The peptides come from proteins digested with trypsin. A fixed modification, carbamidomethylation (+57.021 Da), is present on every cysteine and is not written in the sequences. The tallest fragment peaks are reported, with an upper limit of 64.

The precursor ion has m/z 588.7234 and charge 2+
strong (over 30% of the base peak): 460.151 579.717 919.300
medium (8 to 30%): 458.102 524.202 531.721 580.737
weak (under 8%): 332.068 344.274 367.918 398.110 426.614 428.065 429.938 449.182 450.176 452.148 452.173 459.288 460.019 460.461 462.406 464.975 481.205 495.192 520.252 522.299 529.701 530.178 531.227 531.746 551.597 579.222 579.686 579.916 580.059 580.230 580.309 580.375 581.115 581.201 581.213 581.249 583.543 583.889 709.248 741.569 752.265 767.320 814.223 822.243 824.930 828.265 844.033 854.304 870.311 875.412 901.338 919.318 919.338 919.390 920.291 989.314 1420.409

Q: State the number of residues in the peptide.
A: It has 8 residues.

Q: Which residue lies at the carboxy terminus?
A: The residue is arginine (R).

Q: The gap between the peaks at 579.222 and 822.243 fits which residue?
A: A gap of 243.021 fits tyrosine (Y) with phosphorylation, residue mass 243.030.

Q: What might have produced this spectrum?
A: EKPY[+79.9663]ECDR
Posterior probability: 99%

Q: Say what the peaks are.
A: 450.18 (y3); 460.15 (y6^2+); 524.20 (y7^2+); 579.22 (y4); 579.72 (precursor-H2O^2+); 581.20 (b4-NH3); 709.25 (b5-H2O); 822.24 (y5); 919.30 (y6)

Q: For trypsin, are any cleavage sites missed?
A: The peptide contains none.

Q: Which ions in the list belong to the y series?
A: y3, y4, y5, y6 and y7.

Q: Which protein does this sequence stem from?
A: Zinc finger protein 62 homolog (ZFP62, Q8NB50), residues 642 to 649.

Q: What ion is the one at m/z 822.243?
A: m/z 822.243 is labelled y5, which refers to the last 5 residues (YECDR), charge 1+.